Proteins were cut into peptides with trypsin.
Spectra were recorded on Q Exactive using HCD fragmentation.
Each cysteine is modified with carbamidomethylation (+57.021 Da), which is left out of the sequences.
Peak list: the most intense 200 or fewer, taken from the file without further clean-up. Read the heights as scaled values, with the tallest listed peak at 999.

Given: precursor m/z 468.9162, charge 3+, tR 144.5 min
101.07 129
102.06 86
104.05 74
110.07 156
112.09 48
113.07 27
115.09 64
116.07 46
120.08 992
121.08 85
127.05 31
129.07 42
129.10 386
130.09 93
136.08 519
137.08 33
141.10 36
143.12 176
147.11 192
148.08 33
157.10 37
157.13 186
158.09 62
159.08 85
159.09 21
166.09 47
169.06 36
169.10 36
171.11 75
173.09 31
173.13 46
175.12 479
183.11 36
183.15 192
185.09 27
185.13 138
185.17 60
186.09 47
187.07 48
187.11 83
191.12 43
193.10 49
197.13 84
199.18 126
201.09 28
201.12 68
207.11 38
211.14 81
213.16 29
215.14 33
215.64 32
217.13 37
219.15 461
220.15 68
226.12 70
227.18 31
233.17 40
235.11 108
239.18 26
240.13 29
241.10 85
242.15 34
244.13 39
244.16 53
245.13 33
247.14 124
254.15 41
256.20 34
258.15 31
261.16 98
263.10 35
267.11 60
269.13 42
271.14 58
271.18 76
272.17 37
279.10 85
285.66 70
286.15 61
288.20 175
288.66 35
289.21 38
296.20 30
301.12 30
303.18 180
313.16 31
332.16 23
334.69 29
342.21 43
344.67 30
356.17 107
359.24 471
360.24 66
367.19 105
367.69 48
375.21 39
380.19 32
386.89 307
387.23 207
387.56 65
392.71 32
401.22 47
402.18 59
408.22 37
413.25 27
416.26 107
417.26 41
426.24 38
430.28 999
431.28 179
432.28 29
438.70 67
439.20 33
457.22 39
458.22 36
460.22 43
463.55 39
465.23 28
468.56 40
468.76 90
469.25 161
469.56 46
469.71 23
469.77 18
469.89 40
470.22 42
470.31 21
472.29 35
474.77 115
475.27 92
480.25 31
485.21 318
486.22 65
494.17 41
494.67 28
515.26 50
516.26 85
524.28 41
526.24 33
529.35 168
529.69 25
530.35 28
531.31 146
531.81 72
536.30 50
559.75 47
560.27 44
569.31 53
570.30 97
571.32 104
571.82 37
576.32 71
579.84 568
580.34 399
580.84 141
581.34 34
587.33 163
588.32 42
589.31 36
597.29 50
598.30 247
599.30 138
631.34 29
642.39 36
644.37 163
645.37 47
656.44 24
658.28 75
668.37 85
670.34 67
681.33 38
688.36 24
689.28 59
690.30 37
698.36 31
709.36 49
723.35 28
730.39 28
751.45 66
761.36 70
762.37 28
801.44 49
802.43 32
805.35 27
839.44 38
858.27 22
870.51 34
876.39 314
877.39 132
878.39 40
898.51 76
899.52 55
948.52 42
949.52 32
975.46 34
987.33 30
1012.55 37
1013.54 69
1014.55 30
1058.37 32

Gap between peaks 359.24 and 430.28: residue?
A gap of 71.04 fits alanine (A), residue mass 71.04.

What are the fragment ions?
175.12 is y1, 288.20 is y2, 359.24 is y3, 430.28 is y4, 644.37 is y6, 356.17 is b3, 485.21 is b4, 598.30 is b5, 761.36 is b6, 876.39 is b7, 438.70 is b7++, 975.46 is b8, 158.09 is y1-NH3, 271.18 is y2-NH3, 342.21 is y3-NH3, 413.25 is y4-NH3, 191.12 is a2, 457.22 is a4, 570.30 is a5, 143.12 is internal VA-CO, 157.13 is internal AL-CO, 171.11 is internal VA, 185.13 is internal AL, 242.15 is internal VAA, 267.11 is internal HE, 279.10 is internal YD, 380.19 is internal HEI, 102.06 is Imm-E, 110.07 is Imm-H, 112.09 is Imm-R-NH3, 120.08 is Imm-F, 136.08 is Imm-Y, 121.08 is Imm-F 13C, 137.08 is Imm-Y 13C, 289.21 is y2 13C, 360.24 is y3 13C, 431.28 is y4 13C, 432.28 is y4 13C2, 439.20 is b7++ 13C, 486.22 is b4 13C, 599.30 is b5 13C, 762.37 is b6 13C, 877.39 is b7 13C, 878.39 is b7 13C2

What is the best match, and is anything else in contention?
AFHEIYDVAALR - high

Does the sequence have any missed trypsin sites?
Missed cleavages: none.

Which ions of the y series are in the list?
y1, y2, y3, y4 and y6.